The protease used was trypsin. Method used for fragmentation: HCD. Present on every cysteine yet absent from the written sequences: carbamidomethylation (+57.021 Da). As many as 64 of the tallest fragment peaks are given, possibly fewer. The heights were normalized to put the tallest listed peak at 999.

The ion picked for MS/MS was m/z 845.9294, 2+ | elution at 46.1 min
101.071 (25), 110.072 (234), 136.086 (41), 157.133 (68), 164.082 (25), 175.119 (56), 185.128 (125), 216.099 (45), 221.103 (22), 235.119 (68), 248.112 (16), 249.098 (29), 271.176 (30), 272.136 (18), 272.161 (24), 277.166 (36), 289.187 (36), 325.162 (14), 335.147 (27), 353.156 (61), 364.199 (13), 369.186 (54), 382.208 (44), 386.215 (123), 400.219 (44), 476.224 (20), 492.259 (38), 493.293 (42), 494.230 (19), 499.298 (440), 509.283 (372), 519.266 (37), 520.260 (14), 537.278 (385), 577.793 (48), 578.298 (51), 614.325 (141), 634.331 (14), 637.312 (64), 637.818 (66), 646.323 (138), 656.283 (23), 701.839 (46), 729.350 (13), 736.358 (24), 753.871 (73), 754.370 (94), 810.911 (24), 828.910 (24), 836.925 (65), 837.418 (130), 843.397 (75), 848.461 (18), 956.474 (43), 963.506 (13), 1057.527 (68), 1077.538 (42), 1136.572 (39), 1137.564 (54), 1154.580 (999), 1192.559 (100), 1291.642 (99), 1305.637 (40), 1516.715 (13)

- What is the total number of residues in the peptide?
  Its length is 15 residues.

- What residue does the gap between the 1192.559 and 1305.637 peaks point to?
  The match is leucine or isoleucine (L/I): gap 113.078, residue mass 113.084.

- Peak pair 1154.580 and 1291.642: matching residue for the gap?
  Peak-to-peak difference 137.062; matches histidine (H), residue mass 137.059.

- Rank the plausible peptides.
  ALSQHPTLNDDLPNR
Match confidence: 99%

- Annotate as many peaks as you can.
  * 101.07 = immonium Q
* 110.07 = immonium H
* 157.13 = a2
* 175.12 = y1
* 185.13 = b2
* 216.10 = internal SQ
* 235.12 = internal HP
* 272.14 = y2-NH3
* 272.16 = b3
* 335.15 = internal SQH-H2O
* 353.16 = internal SQH
* 369.19 = y3-NH3
* 382.21 = b4-H2O
* 386.22 = y3
* 400.22 = b4
* 499.30 = y4
* 509.28 = a5
* 519.27 = b5-H2O
* 537.28 = b5
* 577.79 = y10²⁺
* 578.30 = y10²⁺ isotope
* 614.33 = y5
* 634.33 = b6
* 637.31 = y11-H2O²⁺
* 637.82 = y11-H2O²⁺ isotope
* 646.32 = y11²⁺
* 729.35 = y6
* 753.87 = y13²⁺
* 754.37 = y13²⁺ isotope
* 836.93 = precursor-H2O²⁺
* 837.42 = precursor-NH3²⁺
* 843.40 = y7
* 848.46 = b8
* 956.47 = y8
* 1057.53 = y9
* 1077.54 = b10
* 1136.57 = y10-H2O
* 1137.56 = y10-NH3
* 1154.58 = y10
* 1192.56 = b11
* 1291.64 = y11
* 1305.64 = b12

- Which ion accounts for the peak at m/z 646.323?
  The peak at m/z 646.323 is assigned to y11²⁺, which represents the last 11 residues (HPTLNDDLPNR), charge 2+.

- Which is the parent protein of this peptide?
  Flavin-containing monooxygenase 5 (FMO5, P49326), residues 278 to 292.

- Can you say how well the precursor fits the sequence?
  The error is +0.5 ppm, given a calculated m/z of 845.9290.

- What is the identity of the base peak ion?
  At m/z 1154.580 the ion is y10, which denotes the last 10 residues (PTLNDDLPNR), charge 1+.